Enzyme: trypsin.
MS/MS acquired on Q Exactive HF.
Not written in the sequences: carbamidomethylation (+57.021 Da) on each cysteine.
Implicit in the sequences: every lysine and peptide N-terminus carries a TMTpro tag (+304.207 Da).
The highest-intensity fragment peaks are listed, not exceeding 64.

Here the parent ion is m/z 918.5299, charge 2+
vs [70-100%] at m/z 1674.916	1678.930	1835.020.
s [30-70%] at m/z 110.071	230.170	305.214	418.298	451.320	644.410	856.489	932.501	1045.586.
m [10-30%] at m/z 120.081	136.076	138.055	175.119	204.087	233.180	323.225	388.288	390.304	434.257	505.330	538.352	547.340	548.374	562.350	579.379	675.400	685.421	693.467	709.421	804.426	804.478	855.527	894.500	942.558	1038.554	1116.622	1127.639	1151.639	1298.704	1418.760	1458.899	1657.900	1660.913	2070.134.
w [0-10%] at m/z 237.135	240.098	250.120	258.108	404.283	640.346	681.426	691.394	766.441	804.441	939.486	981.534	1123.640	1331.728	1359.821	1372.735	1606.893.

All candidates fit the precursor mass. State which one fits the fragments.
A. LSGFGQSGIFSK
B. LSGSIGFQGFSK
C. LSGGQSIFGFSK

A; LSGFGQSGIFSK.

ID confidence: near certain
Fragment ions:
120.081	imm(F)
305.214	cleaved tag
390.304	a1
418.298	b1
451.320	y1
505.330	b2
538.352	y2
562.350	b3
681.426	a4
685.421	y3
709.421	b4
766.441	b5
855.527	y5
894.500	b6
942.558	y6
981.534	b7
1038.554	b8
1123.640	a9
1127.639	y8
1151.639	b9
1298.704	b10
1331.728	y10
1418.760	y11